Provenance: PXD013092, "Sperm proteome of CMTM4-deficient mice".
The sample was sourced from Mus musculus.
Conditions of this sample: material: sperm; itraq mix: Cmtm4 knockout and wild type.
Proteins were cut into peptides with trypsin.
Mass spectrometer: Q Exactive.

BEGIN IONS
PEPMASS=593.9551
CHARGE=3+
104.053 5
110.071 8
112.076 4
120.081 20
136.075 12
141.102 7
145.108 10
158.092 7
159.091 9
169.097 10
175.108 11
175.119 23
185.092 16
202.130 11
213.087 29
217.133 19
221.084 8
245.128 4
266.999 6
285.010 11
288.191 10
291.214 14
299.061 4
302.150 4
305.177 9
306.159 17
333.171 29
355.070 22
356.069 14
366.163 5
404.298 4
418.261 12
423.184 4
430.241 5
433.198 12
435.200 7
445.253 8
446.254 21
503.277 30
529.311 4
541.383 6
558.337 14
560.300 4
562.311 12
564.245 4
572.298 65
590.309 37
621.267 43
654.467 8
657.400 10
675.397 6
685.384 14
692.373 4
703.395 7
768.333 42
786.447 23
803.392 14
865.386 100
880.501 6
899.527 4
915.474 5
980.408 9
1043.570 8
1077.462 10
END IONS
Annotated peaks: 175.119 = y(1); 306.159 = y(2); 435.200 = y(3); 564.245 = y(4); 621.267 = y(5); 768.333 = y(6); 865.386 = y(7); 433.198 = y(7)++; 980.408 = y(8); 1077.462 = y(9); 202.130 = b(1); 333.171 = b(2); 446.254 = b(3); 503.277 = b(4); 590.309 = b(5); 703.395 = b(6); 915.474 = b(8); 158.092 = y(1)-NH3; 572.298 = b(5)-H2O; 685.384 = b(6)-H2O; 305.177 = a(2); 418.261 = a(3); 562.311 = a(5); 675.397 = a(6); 185.092 = internal PD-CO; 213.087 = internal PD; 217.133 = internal PF-CO; 245.128 = internal PF; 302.150 = internal PFG; 104.053 = imm(M); 120.081 = imm(F); 145.108 = tag ion
Top candidate: (+144.10)-GMIGSLPDPFGEEMR [99%]
Precursor error: -1.0 ppm
Bonds covered: 14 of 14
From protein: Acid ceramidase (Asah1, Q9WV54)
Precursor neutral mass: 1778.843 Da
Cleavage: one end was not made by the enzyme